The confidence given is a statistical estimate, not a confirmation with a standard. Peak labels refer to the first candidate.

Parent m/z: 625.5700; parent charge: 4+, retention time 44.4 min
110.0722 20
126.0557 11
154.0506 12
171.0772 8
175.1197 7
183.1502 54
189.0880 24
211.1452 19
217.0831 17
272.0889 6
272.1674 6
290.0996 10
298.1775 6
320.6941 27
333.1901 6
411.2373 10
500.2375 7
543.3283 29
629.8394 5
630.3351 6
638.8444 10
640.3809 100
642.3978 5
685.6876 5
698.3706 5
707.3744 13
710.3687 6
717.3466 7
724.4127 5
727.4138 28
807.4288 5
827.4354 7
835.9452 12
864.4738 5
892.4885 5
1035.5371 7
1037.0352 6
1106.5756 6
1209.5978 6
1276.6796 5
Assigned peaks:
175.1197: y1+
333.1901: y3+
543.3283: y5+
272.1674: y5++
640.3809: y6+
320.6941: y6++
727.4138: y7+
864.4738: y8+
1035.5371: y10+
1106.5756: y11+
1276.6796: y13+
638.8444: y13++
707.3744: y14++
807.4288: y16++
835.9452: y17++
892.4885: y18++
1037.0352: y21++
217.0831: b2+
629.8394: y13-H2O++
630.3351: y13-NH3++
698.3706: y14-H2O++
827.4354: y17-NH3++
189.0880: a2+
183.1502: int(PL-CO)
211.1452: int(PL)
272.0889: int(SSD-H2O)
290.0996: int(SSD)
298.1775: int(PLS)
500.2375: int(PLSSD)
110.0722: H immonium
Best match: SEPLSSDLGSLHGLAGNHSPPISAR 99%
Calculated mass: 2498.2514 Da
Share of listed intensity explained: 86%
Cleavages seen: 15 of 24
Source protein: Leucine-rich repeat-containing protein 36 (LRRC36, Q1X8D7)
Position in protein: 497-521
Taxon: Homo sapiens
Measured neutral mass: 2498.251 Da
Order not shown by the fragments: S1-E2, P3-L4, S5-D7, S10-L11, G13-L14, G16-N17, P21-I22, S23-A24

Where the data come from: The sample was obtained from Homo sapiens. The data were collected using HCD fragmentation.